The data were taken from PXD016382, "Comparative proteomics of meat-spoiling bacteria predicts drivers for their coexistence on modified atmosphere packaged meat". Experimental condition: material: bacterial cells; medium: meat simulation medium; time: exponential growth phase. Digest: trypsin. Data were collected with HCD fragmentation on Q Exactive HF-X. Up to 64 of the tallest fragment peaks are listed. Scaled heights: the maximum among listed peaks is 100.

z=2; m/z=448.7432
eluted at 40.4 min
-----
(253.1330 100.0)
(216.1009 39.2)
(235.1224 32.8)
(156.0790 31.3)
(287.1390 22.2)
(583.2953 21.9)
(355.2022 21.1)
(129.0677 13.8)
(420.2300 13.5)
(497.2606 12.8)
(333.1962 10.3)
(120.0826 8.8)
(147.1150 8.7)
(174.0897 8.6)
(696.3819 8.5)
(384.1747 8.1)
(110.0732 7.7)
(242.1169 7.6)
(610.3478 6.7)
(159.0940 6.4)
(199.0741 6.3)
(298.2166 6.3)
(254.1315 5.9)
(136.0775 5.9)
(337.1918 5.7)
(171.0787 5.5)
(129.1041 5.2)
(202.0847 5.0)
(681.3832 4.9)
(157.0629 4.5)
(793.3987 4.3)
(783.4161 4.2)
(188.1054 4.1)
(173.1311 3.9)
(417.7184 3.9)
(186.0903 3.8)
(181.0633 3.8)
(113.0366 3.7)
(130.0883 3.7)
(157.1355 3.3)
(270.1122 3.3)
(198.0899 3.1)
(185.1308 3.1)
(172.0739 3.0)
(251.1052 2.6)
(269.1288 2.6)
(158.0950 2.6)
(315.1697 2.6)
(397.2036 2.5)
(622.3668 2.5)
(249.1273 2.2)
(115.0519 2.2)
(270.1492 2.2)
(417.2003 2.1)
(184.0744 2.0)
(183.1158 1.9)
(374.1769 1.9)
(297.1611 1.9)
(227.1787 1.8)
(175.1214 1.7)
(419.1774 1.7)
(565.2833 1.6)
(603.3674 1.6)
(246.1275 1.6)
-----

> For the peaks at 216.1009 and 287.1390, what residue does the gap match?
Spacing 71.0381 -> alanine (A), residue mass 71.0371.

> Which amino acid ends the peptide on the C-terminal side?
H = histidine.

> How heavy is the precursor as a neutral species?
By the relation M = (m/z − 1.00728) × 2, M is 895.472 Da.

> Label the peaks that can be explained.
156.08 (y1+ +H) | 253.13 (y2+ +P) | 384.17 (y3+ +M) | 497.26 (y4+ +L) | 610.35 (y5+ +I) | 681.38 (y6+ +A) | 216.10 (b2+ +TN) | 287.14 (b3+ +A) | 235.12 (y2-H2O+) | 198.09 (b2-H2O+) | 199.07 (b2-NH3+) | 269.13 (b3-H2O+) | 270.11 (b3-NH3+) | 188.11 (a2+) | 157.14 (AI-CO internal) | 158.10 (NA-CO internal) | 185.13 (AI internal) | 186.09 (NA internal) | 227.18 (IL internal) | 298.22 (AIL internal) | 110.07 (imm(H))

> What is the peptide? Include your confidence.
TNAILMPH
Confidence in the match: very high

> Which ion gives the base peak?
That's y2+ at m/z 253.1330, in other words the last 2 residues (PH), charge 1+.

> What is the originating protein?
Aldehyde-alcohol dehydrogenase (CKN69_12380, A0A2R8A1J6, Carnobacterium divergens), residues 745 to 752; the same sequence is also encoded elsewhere (other genes: 1).